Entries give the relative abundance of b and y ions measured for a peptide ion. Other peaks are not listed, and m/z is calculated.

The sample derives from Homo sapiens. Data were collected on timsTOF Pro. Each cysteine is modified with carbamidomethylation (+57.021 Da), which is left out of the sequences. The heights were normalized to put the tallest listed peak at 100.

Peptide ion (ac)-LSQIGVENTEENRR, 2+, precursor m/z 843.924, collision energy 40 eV
371.193 / 100 b3
541.298 / 96 b5
640.366 / 96 b6
445.263 / 83 y3
574.306 / 79 y4
1242.585 / 78 b11
1203.571 / 66 y10
769.409 / 62 b7
1047.481 / 59 y8
1146.550 / 43 y9
804.396 / 12 y6

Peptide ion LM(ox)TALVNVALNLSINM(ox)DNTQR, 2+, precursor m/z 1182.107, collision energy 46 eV
633.295 / 100 y5
1434.701 / 85 y12
759.407 / 59 b7
894.373 / 45 y7
546.296 / 38 b5
780.331 / 38 y6
858.475 / 34 b8
1207.574 / 27 y10

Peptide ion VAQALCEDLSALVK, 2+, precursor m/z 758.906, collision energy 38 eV
1147.603 / 100 y10
1034.519 / 86 y9
630.419 / 79 y6
517.334 / 69 y5
1087.509 / 64 b10
772.366 / 62 b7
299.171 / 59 b3
430.302 / 59 y4
359.265 / 51 y3
483.293 / 48 b5
370.208 / 46 b4
1218.640 / 44 y11
745.445 / 35 y7
874.488 / 31 y8

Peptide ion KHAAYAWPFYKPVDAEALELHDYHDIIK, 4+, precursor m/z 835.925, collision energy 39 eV
891.439 / 100 y15++
641.825 / 97 y10++
989.499 / 81 y17++
837.925 / 78 b14++
828.415 / 77 b7
260.197 / 73 y2
571.299 / 65 b5
1072.536 / 62 b9
408.235 / 61 b4
698.367 / 60 y11++
1208.613 / 60 y20++
1277.132 / 58 b22++
463.238 / 57 b8++
577.304 / 57 y9++
373.281 / 56 y3
733.886 / 56 y12++
937.965 / 53 b16++
642.336 / 49 b6
1040.516 / 49 y8
973.483 / 46 b17++
1094.547 / 43 b19++
536.772 / 42 b9++
488.308 / 41 y4
788.430 / 41 y6
337.198 / 39 b3
1053.547 / 36 y18++
625.367 / 29 y5
940.973 / 29 y16++
1135.079 / 29 y19++
414.711 / 26 b7++
1235.600 / 26 b10
1282.643 / 26 y10
618.303 / 23 b10++
903.457 / 10 y7
1363.695 / 10 b11

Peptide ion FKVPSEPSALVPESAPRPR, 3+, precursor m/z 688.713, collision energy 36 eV
375.239 / 100 b3
276.171 / 93 b2
909.490 / 72 y8
845.450 / 66 y16++
894.984 / 58 y17++
688.886 / 54 y13++
561.325 / 43 y10++
683.395 / 40 y6
812.437 / 39 y7
796.923 / 36 y15++
525.326 / 33 y4